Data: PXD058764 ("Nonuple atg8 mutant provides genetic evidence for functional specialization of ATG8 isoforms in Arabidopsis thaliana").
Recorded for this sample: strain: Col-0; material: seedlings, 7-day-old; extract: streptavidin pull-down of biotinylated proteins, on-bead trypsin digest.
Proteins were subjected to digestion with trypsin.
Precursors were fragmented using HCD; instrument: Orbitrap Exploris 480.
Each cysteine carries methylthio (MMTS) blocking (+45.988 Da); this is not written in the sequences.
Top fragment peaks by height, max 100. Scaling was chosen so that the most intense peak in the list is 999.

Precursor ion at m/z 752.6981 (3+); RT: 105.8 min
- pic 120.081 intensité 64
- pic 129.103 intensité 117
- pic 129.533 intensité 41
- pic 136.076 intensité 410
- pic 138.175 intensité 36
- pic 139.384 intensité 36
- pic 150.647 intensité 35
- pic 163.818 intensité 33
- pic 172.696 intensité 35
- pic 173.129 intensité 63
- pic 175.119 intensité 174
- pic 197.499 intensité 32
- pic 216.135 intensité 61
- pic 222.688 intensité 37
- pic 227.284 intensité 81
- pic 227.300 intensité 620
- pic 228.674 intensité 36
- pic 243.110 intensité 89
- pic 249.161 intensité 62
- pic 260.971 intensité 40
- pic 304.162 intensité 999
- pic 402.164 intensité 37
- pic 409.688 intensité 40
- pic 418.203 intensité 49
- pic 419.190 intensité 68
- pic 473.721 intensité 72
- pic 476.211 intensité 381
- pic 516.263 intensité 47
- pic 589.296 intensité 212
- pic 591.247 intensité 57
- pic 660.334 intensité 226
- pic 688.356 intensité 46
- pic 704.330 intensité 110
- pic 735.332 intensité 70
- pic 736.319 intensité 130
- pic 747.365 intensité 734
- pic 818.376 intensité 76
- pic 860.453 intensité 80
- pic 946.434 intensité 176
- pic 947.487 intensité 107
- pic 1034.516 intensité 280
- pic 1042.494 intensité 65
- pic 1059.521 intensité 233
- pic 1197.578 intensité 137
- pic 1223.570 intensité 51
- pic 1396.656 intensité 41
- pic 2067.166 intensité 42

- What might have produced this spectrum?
  SKEDMLNQLYSSISAIGN[Deamidated]ER
Certainty: 0.99

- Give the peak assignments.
  136.076 imm. Y, 175.119 y1, 216.135 b2, 243.110 int. NQ, 304.162 y2, 402.164 y3-NH3, 409.688 b7²⁺, 419.190 y3, 473.721 b8²⁺, 476.211 y4, 589.296 y5, 591.247 b5, 660.334 y6, 704.330 b6, 747.365 y7, 818.376 b7, 860.453 y8, 946.434 b8, 947.487 y9, 1034.516 y10, 1042.494 b9-NH3, 1059.521 b9, 1197.578 y11, 1396.656 b12

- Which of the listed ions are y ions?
  y1, y2, y3, y4, y5, y6, y7, y8, y9, y10 and y11.

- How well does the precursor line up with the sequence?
  The computed m/z is 752.6986; the error is therefore -0.7 ppm.

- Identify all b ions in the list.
  b2, b5, b6, b7, b8, b9 and b12.